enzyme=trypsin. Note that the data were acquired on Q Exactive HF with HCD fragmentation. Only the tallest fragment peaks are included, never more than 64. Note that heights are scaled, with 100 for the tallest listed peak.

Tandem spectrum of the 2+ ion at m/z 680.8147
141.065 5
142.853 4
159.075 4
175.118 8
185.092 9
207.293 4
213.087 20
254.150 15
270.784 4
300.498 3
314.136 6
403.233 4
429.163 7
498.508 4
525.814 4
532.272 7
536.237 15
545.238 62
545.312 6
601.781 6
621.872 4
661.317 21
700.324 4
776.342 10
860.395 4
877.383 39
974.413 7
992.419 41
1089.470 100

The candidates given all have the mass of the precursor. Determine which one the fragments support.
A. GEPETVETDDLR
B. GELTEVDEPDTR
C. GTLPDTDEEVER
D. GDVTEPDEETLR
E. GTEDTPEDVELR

The answer is C. b and y ions with a match: 2 for A, 1 for B, 12 for C, 1 for D and 3 for E.

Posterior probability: 99%
Ion assignments: {"y1": 175.118, "y3": 403.233, "y4": 532.272, "y5": 661.317, "y6": 776.342, "y7": 877.383, "y8": 992.419, "y9": 1089.470, "y9 2+": 545.238, "y10 2+": 601.781, "b2": 159.075, "b7": 700.324, "y8-H2O": 974.413, "y9-H2O 2+": 536.237, "b2-H2O": 141.065, "b3-H2O": 254.150, "int. PD-CO": 185.092, "int. PD": 213.087, "int. PDT": 314.136, "int. PDTD": 429.163}